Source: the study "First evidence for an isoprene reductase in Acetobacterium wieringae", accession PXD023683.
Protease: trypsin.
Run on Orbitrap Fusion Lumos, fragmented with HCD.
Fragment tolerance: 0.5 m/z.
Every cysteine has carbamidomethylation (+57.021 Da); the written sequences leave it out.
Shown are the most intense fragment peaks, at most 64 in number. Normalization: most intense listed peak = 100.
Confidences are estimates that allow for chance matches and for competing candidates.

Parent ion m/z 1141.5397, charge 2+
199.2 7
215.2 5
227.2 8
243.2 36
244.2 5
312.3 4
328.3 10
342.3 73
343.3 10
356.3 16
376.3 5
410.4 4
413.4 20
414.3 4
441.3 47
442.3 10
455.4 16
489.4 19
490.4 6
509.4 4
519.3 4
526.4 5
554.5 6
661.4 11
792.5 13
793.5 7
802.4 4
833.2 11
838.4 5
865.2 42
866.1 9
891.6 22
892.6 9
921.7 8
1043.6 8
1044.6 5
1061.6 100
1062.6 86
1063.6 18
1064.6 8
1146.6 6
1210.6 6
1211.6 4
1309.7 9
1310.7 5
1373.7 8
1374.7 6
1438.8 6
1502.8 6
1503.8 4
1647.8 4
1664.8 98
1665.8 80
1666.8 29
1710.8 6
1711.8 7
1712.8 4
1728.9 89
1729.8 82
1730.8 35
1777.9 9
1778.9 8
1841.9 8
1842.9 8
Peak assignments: 215.2 a2; 243.2 b2; 342.3 b3; 376.3 y3; 413.4 a4; 441.3 b4; 442.3 b4 13C; 489.4 y4; 490.4 y4 13C; 526.4 a5; 554.5 b5; 661.4 y6; 792.5 y7; 793.5 y7 13C; 865.2 y15++; 891.6 y8 or b8-H2O; 921.7 y16++; 1063.6 y10; 1064.6 y10 13C; 1210.6 y11; 1211.6 y11 13C; 1373.7 y12; 1374.7 y12 13C; 1502.8 y13; 1503.8 y13 13C; 1710.8 y15-H2O; 1711.8 y15-NH3; 1712.8 y15-NH3 13C; 1728.9 y15; 1729.8 y15 13C; 1841.9 y16; 1842.9 y16 13C
Potential peptides:
1. LEVVIPEEYM(+15.99)GDVMGDINSR - 0.99
Formula: C97H156N24O35S2
Share of listed intensity explained: 49%
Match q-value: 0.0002
Measured neutral mass: 2281.065 Da
Order not fixed by the main ion series: L1-E2, P6-E7, G11-V13, G15-D16, N18-R20